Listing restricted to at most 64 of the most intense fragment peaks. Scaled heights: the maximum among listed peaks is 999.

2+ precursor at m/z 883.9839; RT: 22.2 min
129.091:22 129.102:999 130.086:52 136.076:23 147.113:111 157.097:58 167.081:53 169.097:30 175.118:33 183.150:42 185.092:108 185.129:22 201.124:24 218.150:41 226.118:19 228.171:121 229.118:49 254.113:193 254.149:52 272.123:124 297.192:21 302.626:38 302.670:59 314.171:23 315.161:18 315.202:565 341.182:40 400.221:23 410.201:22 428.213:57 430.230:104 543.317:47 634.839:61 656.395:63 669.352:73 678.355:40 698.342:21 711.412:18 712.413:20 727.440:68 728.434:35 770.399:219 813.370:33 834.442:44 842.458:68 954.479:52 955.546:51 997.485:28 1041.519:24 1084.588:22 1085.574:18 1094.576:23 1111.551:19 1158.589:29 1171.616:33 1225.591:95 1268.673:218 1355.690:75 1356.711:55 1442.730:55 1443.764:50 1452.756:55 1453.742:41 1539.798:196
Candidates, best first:
1. VKPSSPSELDALLDPAK | firm, 99%
Modifications: none; Formula: C78H131N19O27; Monoisotopic mass: 1765.9462 Da; Bond coverage: 16 of 16; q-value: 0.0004; Precursor neutral mass: 1765.953 Da; Order not shown by the fragments: none
Peak assignments:
129.10 y1-H2O
130.09 y1-NH3
147.11 y1
157.10 int PS-CO
167.08 int PS-H2O
169.10 int PA
185.09 int PS
185.13 int AL
201.12 y2-NH3
218.15 y2
228.17 b2
229.12 int LD
254.11 int PSS-H2O
272.12 int PSS
297.19 y3-H2O
315.20 y3
400.22 int KPSS
430.23 y4
543.32 y5
634.84 y12^2
656.40 y6
669.35 y13-H2O^2
678.36 y13^2
727.44 y7
770.40 y15^2
834.44 y16^2
842.46 y8
955.55 y9
1084.59 y10
1111.55 b11
1171.62 y11
1268.67 y12
1355.69 y13
1442.73 y14
1452.76 b14
1539.80 y15

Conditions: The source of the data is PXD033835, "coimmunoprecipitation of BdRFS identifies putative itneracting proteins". Sample species: Brachypodium distachyon. Experimental condition: material: leaf; health: healthy; extract: co-immunoprecipitation eluate, in-gel trypsin digest. The peptides result from digestion with trypsin. For these measurements the instrument was Q Exactive HF and fragmentation was done by HCD.